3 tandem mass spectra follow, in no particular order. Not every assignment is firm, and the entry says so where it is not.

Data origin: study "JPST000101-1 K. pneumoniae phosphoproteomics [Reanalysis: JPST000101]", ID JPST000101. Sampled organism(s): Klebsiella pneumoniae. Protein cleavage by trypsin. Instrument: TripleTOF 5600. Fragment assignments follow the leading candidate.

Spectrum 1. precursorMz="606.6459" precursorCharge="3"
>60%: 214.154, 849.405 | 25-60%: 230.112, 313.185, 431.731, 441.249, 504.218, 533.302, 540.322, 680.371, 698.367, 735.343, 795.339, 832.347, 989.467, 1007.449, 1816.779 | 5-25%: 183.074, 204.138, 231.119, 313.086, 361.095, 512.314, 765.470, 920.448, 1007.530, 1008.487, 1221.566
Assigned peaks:
| m/z | ion |
|---|---|
| 204.14 | y2 |
| 533.30 | y5 |
| 735.34 | y7 |
| 849.41 | y8 |
| 920.45 | y9 |
| 1007.45 | y10 |
| 313.19 | b3 |
| 441.25 | b4 |
| 540.32 | b5 |
| 989.47 | y10-H2O |
| 680.37 | b7-H2O |
| 214.15 | a2 |
Peptide call: (+57.02)-AIAQVGTISANSDETVGK
P(correct): 75%

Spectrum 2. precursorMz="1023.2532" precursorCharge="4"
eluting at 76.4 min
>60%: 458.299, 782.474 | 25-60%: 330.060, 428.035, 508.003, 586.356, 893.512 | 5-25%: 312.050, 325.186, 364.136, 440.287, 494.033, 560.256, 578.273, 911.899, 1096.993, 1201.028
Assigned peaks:
| m/z | ion |
|---|---|
| 458.30 | y4 |
| 586.36 | y6 |
| 782.47 | y8 |
| 578.27 | b5 |
| 440.29 | y4-H2O |
| 893.51 | y9-NH3 |
| 364.14 | b3-H2O |
| 560.26 | b5-H2O |
| 325.19 | internal QPV |
Peptide call: YSMPVPMMNIINGGEHADNNVDIQEFM(+15.99)IQPVGAPTLK isolated at M+3
P(correct): 20%
Other contenders: YSMPVPMM(+15.99)NIINGGEHADNNVDIQEFMIQPVGAPTLK isolated at M+3 [15%]; YSMPVPM(+15.99)MNIINGGEHADNNVDIQEFMIQPVGAPTLK isolated at M+3 [10%]; YSMPVPM(+15.99)MNIIN(+0.98)GGEHADNNVDIQEFMIQPVGAPTLK isolated at M+2 [5%]

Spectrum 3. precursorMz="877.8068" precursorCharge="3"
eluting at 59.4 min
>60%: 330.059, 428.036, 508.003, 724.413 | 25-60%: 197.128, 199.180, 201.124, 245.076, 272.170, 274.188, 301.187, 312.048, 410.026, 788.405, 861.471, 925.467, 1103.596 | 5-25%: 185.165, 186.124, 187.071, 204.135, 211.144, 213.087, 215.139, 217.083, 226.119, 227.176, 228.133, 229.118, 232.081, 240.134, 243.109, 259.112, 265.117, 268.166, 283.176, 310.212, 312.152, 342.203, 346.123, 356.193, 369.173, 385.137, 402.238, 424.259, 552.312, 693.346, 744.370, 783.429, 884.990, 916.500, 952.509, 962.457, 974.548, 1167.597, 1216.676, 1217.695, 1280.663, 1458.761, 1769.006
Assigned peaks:
| m/z | ion |
|---|---|
| 788.41 | y6 |
| 925.47 | y7 |
| 1167.60 | y9 |
| 1280.66 | y10 |
| 916.50 | y15++ |
| 227.18 | b2 |
| 342.20 | b3 |
| 724.41 | y6-CH4SO |
| 861.47 | y7-CH4SO |
| 974.55 | y8-CH4SO |
| 1103.60 | y9-CH4SO |
| 1216.68 | y10-CH4SO |
| 199.18 | a2 |
Peptide call: LIDETGVAPVINQIELHPLM(+15.99)QQR isolated at M+1
P(correct): 90%
Theoretical neutral mass: 2629.3898 Da
Share of listed intensity explained: 32%